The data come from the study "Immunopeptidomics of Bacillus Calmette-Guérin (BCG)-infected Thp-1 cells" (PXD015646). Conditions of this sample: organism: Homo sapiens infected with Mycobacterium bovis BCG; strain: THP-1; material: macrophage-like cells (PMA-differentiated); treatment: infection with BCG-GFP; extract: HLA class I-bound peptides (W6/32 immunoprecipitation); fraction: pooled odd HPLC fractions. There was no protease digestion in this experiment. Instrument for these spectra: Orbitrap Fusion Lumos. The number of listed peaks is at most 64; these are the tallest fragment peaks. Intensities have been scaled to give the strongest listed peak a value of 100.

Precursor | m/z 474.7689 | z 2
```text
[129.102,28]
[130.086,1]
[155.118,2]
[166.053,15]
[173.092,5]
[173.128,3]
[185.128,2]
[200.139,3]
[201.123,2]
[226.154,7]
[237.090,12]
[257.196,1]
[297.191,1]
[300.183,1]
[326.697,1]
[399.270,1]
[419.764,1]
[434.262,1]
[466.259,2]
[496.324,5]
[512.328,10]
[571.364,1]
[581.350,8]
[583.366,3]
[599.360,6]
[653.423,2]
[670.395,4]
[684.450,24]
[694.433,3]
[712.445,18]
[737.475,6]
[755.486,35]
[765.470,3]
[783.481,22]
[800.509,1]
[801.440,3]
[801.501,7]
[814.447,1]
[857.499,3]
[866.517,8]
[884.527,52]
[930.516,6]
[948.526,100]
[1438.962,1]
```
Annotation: 166.05: y1, 173.09: y2-CH4SO, 237.09: y2, 300.18: b6++, 512.33: b5, 571.36: a6, 581.35: b6-H2O, 599.36: b6, 684.45: a7, 694.43: b7-H2O, 712.45: b7, 755.49: a8, 765.47: b8-H2O, 783.48: b8, 948.53: precursor
Ranked matches:
  RAVGKSLAM[Oxidation]: 0.99
Modifications: oxidation on M9; Elemental formula: C39H73N13O12S; Calculated mass: 947.5222 Da; Explained intensity: 63%; Cleavages seen: 4 of 8; Residues whose order the peaks leave open: R1-K5